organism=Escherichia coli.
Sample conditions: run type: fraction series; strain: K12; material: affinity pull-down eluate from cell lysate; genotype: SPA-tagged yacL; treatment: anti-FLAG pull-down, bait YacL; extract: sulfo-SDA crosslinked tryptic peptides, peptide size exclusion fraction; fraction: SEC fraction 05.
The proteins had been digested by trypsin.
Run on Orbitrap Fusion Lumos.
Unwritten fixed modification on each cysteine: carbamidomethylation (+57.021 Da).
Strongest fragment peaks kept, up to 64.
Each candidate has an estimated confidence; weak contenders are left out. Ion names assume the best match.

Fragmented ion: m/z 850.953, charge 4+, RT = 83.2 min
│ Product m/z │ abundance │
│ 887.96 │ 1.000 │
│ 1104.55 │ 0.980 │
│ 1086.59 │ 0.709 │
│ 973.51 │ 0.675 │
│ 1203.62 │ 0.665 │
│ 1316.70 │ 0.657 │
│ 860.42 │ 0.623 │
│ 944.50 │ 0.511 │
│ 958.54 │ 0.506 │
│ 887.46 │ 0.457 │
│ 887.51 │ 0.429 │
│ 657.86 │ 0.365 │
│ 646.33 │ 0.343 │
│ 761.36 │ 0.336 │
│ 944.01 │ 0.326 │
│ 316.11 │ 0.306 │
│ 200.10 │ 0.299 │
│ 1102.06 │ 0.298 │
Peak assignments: y5 = 646.33, y6 +D = 761.36, y7 +V = 860.42, y8 +L = 973.51, y9 +M = 1104.55, y10 +V = 1203.62, y11 +L = 1316.70, y16++ = 887.46, y17++ +L = 944.01, b8 = 887.51, b9 +A = 958.54, b10 +Q = 1086.59, b12++ +LD = 657.86, internal AQ = 200.10, internal DEA = 316.11, y17++ iso1 = 944.50
What it could be:
* KLTGLCTLAQLDEALATADVLVMLVDHSQFK (90%)
Modified residues: only the fixed ones; Chemical formula: C150H250N38O47S2; Calculated monoisotopic mass: 3399.7782 Da; Matched intensity: 86%; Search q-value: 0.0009; Order taken from the database: K1-L8, L11-D12, E13-A14, A16-V20, H27-K31